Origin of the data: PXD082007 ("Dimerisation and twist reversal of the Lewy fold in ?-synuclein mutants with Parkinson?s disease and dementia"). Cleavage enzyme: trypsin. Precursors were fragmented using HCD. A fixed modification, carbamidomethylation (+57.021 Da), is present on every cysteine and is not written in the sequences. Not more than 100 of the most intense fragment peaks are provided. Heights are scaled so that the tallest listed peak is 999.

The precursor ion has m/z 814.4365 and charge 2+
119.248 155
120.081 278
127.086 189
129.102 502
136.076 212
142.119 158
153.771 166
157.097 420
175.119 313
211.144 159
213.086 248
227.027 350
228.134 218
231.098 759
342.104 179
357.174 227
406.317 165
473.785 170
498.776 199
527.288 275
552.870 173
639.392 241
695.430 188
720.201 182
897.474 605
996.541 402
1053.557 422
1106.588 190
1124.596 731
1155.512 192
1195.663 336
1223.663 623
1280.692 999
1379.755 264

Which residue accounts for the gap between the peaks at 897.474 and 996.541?
The distance between the peaks is 99.067, which fits the residue mass of valine (V), 99.068.

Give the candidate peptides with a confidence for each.
RQLLQEEVGAVGVET (confidence 0.99)

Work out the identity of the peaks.
129.102 -> VG-CO internal, 157.097 -> VG internal, 228.134 -> VGA internal, 231.098 -> y2-H2O, 357.174 -> EVGA internal, 498.776 -> b8^2, 527.288 -> b9^2, 639.392 -> b5, 897.474 -> b7, 996.541 -> b8, 1053.557 -> b9, 1106.588 -> b10-H2O, 1124.596 -> b10, 1223.663 -> b11, 1280.692 -> b12, 1379.755 -> b13